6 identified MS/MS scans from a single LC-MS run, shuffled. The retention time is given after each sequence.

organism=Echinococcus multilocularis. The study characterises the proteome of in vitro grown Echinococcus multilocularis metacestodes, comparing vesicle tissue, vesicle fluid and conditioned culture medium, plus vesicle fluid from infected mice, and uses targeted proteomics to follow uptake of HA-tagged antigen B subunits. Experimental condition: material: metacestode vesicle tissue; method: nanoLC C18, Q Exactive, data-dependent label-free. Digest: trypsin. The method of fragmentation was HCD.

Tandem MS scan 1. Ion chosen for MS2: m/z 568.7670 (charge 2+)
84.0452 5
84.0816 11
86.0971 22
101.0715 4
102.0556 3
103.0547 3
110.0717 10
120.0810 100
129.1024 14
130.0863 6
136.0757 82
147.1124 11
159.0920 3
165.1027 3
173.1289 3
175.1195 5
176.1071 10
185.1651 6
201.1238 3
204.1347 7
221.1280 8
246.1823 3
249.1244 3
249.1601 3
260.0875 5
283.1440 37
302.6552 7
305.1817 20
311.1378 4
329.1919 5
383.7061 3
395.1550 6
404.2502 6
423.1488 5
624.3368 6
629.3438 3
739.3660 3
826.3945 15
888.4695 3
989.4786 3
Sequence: FYSDGYVTGK [confident]
Peak annotations:
84.0452 5 ?
84.0816 11 imm. K-NH3
86.0971 22 ?
101.0715 4 ?
102.0556 3 ?
103.0547 3 ?
110.0717 10 ?
120.0810 100 imm. F
129.1024 14 y1-H2O
130.0863 6 y1-NH3
136.0757 82 imm. Y
147.1124 11 y1
159.0920 3 ?
165.1027 3 ?
173.1289 3 int. VT-CO
175.1195 5 ?
176.1071 10 ?
185.1651 6 ?
201.1238 3 int. VT
204.1347 7 y2
221.1280 8 ?
246.1823 3 ?
249.1244 3 ?
249.1601 3 ?
260.0875 5 int. SDG
283.1440 37 a2
302.6552 7 ?
305.1817 20 y3
311.1378 4 b2
329.1919 5 ?
383.7061 3 ?
395.1550 6 ?
404.2502 6 y4
423.1488 5 int. YSDG
624.3368 6 y6
629.3438 3 ?
739.3660 3 y7
826.3945 15 y8
888.4695 3 ?
989.4786 3 ?
Elution time: 22.7 minutes

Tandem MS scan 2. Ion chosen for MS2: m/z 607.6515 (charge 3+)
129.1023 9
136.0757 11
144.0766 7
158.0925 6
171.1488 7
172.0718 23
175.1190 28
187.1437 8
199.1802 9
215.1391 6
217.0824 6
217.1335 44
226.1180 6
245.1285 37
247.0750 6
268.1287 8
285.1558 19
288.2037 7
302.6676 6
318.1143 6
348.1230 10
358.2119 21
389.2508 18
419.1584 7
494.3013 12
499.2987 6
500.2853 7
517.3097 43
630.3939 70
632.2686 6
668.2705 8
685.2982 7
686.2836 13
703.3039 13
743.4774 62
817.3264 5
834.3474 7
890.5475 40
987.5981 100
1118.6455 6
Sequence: NGLTDMAMPFLIQTIR [confident]
Peak annotations:
129.1023 9 ?
136.0757 11 ?
144.0766 7 a2
158.0925 6 y1-NH3
171.1488 7 ?
172.0718 23 b2
175.1190 28 y1
187.1437 8 int. LT-CO
199.1802 9 ?
215.1391 6 int. LT
217.0824 6 int. TD
217.1335 44 int. PF-CO
226.1180 6 ?
245.1285 37 int. PF
247.0750 6 int. DM
268.1287 8 b3-NH3
285.1558 19 b3
288.2037 7 y2
302.6676 6 ?
318.1143 6 int. DMA
348.1230 10 int. TDM
358.2119 21 int. PFL
389.2508 18 y3
419.1584 7 int. TDMA
494.3013 12 y8++
499.2987 6 y4-H2O
500.2853 7 y4-NH3
517.3097 43 y4
630.3939 70 y5
632.2686 6 b6
668.2705 8 ?
685.2982 7 b7-H2O
686.2836 13 b7-NH3
703.3039 13 b7
743.4774 62 y6
817.3264 5 b8-NH3
834.3474 7 b8
890.5475 40 y7
987.5981 100 y8
1118.6455 6 y9
Elution time: 49.2 minutes

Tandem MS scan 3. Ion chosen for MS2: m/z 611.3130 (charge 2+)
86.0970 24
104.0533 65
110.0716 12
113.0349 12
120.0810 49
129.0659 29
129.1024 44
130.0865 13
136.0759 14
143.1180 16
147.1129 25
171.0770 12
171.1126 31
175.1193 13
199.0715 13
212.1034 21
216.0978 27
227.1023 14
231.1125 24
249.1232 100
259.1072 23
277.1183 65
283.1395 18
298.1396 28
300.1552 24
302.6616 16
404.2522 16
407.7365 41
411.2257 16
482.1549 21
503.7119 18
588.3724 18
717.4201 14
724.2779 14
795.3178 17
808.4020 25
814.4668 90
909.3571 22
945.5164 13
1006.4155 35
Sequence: EFMPEALKEK [confident]
Peak annotations:
86.0970 24 imm. L/I
104.0533 65 imm. M
110.0716 12 ?
113.0349 12 ?
120.0810 49 imm. F
129.0659 29 ?
129.1024 44 y1-H2O
130.0865 13 y1-NH3
136.0759 14 ?
143.1180 16 ?
147.1129 25 y1
171.0770 12 ?
171.1126 31 ?
175.1193 13 ?
199.0715 13 ?
212.1034 21 ?
216.0978 27 ?
227.1023 14 int. PE
231.1125 24 ?
249.1232 100 a2
259.1072 23 b2-H2O
277.1183 65 b2
283.1395 18 ?
298.1396 28 int. PEA
300.1552 24 ?
302.6616 16 ?
404.2522 16 y3
407.7365 41 y7++
411.2257 16 int. PEAL
482.1549 21 ?
503.7119 18 ?
588.3724 18 y5
717.4201 14 y6
724.2779 14 ?
795.3178 17 ?
808.4020 25 ?
814.4668 90 y7
909.3571 22 ?
945.5164 13 y8
1006.4155 35 ?
Elution time: 24.9 minutes

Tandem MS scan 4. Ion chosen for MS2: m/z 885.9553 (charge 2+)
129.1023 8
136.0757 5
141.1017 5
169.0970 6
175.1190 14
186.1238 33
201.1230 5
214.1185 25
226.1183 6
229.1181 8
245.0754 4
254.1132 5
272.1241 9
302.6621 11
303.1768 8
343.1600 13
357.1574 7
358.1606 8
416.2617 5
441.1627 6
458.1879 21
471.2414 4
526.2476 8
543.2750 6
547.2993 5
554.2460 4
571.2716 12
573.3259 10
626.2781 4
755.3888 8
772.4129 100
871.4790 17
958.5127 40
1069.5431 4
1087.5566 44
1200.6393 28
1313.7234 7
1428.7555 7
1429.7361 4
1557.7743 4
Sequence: NVEDLLESVPQMIQR [confident]
Peak annotations:
129.1023 8 ?
136.0757 5 ?
141.1017 5 ?
169.0970 6 ?
175.1190 14 y1
186.1238 33 a2
201.1230 5 int. VE-CO
214.1185 25 b2
226.1183 6 int. PQ
229.1181 8 int. VE
245.0754 4 int. ED
254.1132 5 ?
272.1241 9 ?
302.6621 11 ?
303.1768 8 y2
343.1600 13 b3
357.1574 7 int. PQM
358.1606 8 int. EDL
416.2617 5 y3
441.1627 6 b4-NH3
458.1879 21 b4
471.2414 4 int. EDLL
526.2476 8 ?
543.2750 6 a5
547.2993 5 y4
554.2460 4 b5-NH3
571.2716 12 b5
573.3259 10 ?
626.2781 4 ?
755.3888 8 y6-NH3
772.4129 100 y6
871.4790 17 y7
958.5127 40 y8
1069.5431 4 y9-H2O
1087.5566 44 y9
1200.6393 28 y10
1313.7234 7 y11
1428.7555 7 y12
1429.7361 4 ?
1557.7743 4 ?
Elution time: 45.1 minutes

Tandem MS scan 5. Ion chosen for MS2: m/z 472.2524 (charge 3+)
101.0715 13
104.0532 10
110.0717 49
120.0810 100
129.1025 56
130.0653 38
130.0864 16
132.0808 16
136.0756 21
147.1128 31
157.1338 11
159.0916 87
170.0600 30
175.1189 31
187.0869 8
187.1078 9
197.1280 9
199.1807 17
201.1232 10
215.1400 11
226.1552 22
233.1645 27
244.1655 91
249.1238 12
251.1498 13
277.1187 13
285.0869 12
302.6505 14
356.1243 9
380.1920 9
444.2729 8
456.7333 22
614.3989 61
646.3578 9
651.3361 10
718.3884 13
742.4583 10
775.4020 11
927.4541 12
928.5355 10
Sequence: LFELHESLAMPK [confident]
Peak annotations:
101.0715 13 ?
104.0532 10 imm. M
110.0717 49 imm. H
120.0810 100 imm. F
129.1025 56 y1-H2O
130.0653 38 ?
130.0864 16 y1-NH3
132.0808 16 ?
136.0756 21 ?
147.1128 31 y1
157.1338 11 ?
159.0916 87 ?
170.0600 30 ?
175.1189 31 ?
187.0869 8 ?
187.1078 9 ?
197.1280 9 ?
199.1807 17 ?
201.1232 10 ?
215.1400 11 ?
226.1552 22 y2-H2O
233.1645 27 a2
244.1655 91 y2
249.1238 12 ?
251.1498 13 ?
277.1187 13 ?
285.0869 12 ?
302.6505 14 ?
356.1243 9 ?
380.1920 9 int. ELH
444.2729 8 ?
456.7333 22 y8++
614.3989 61 ?
646.3578 9 y6
651.3361 10 y11++
718.3884 13 ?
742.4583 10 ?
775.4020 11 y7
927.4541 12 ?
928.5355 10 ?
Elution time: 33.1 minutes

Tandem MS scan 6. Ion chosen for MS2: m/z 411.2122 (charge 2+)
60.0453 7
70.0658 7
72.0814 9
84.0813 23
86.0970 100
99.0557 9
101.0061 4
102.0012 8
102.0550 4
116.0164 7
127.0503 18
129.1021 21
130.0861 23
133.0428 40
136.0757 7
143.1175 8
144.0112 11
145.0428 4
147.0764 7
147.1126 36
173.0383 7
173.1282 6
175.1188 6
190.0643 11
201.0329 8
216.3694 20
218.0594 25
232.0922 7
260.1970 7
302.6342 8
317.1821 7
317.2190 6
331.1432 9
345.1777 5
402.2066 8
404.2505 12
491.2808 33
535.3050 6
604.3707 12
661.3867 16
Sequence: C[Carbamidomethyl]GLSSGIK [confident]
Peak annotations:
60.0453 7 imm. S
70.0658 7 ?
72.0814 9 ?
84.0813 23 imm. K-NH3
86.0970 100 imm. L/I
99.0557 9 ?
101.0061 4 ?
102.0012 8 ?
102.0550 4 ?
116.0164 7 ?
127.0503 18 ?
129.1021 21 y1-H2O
130.0861 23 y1-NH3
133.0428 40 a1
136.0757 7 ?
143.1175 8 ?
144.0112 11 ?
145.0428 4 ?
147.0764 7 ?
147.1126 36 y1
173.0383 7 ?
173.1282 6 ?
175.1188 6 ?
190.0643 11 a2
201.0329 8 ?
216.3694 20 ?
218.0594 25 b2
232.0922 7 int. SSG
260.1970 7 y2
302.6342 8 ?
317.1821 7 ?
317.2190 6 y3
331.1432 9 b3
345.1777 5 int. GLSS
402.2066 8 p-H2O++
404.2505 12 y4
491.2808 33 y5
535.3050 6 ?
604.3707 12 y6
661.3867 16 y7
Elution time: 17.1 minutes